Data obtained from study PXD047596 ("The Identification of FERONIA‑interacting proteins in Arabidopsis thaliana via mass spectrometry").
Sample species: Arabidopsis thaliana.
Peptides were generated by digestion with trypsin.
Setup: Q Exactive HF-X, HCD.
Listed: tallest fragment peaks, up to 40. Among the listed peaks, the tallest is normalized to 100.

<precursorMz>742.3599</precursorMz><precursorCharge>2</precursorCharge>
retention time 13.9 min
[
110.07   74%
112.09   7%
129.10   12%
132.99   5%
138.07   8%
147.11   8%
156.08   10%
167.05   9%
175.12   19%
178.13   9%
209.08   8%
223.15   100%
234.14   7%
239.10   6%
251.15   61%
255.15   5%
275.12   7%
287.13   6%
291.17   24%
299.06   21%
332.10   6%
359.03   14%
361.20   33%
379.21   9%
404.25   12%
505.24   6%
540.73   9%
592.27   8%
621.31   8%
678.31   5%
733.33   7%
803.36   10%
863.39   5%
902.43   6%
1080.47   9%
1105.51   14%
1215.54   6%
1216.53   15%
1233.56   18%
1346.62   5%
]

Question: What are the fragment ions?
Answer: 110.07: immonium H | 129.10: y1-H2O | 147.11: y1 | 223.15: a2 | 234.14: y2 | 251.15: b2 | 291.17: y3 | 332.10: int C[Carbamidomethyl]GN | 361.20: b3-H2O | 379.21: b3 | 404.25: y4 | 540.73: b10^2 | 621.31: b6 | 863.39: y8 | 1080.47: b10 | 1105.51: y11 | 1215.54: y12-H2O | 1216.53: y12-NH3 | 1233.56: y12

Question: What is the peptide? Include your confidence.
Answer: HIQGGQC[Carbamidomethyl]GNQIGSK (prob. 0.99)